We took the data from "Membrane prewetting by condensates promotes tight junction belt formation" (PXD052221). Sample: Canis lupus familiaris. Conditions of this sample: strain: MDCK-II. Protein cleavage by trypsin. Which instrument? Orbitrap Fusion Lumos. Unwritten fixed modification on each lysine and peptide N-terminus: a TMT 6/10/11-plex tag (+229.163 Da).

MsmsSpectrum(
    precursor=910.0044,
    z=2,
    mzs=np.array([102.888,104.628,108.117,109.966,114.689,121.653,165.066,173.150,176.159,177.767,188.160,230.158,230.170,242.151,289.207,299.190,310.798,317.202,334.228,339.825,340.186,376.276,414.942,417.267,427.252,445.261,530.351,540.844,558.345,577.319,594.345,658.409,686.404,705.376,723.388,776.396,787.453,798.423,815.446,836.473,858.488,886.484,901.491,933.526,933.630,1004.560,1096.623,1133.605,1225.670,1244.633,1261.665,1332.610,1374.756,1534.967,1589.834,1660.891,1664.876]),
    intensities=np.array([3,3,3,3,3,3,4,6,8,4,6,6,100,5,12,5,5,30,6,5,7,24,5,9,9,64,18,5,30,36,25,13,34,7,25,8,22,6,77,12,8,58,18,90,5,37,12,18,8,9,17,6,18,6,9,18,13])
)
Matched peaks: 230.170 (tag ion), 242.151 (int QL), 289.207 (a1), 317.202 (b1), 340.186 (int PLE), 376.276 (y1), 417.267 (a2), 427.252 (b2-H2O), 445.261 (b2), 530.351 (a3), 558.345 (b3), 577.319 (y2-NH3), 594.345 (y2), 658.409 (a4), 686.404 (b4), 705.376 (y3-H2O), 723.388 (y3), 787.453 (a5), 798.423 (b5-NH3), 815.446 (b5), 836.473 (y4), 858.488 (a6), 886.484 (b6), 901.491 (precursor-NH3++), 933.526 (y5), 1004.560 (y6), 1096.623 (b8), 1133.605 (y7), 1225.670 (b9), 1244.633 (y8-NH3), 1261.665 (y8), 1374.756 (y9)
Plausible peptides:
#1 SQLQEAPLEW(+31.99)K [high, 90%]
Modifications: dioxidation on W10; Elemental formula: C76[13C]8H133N17[15N]2O25; Share of listed intensity explained: 85%; Cleavages seen: 10 of 10; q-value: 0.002; Precursor neutral mass: 1817.994 Da; Order taken from the database: none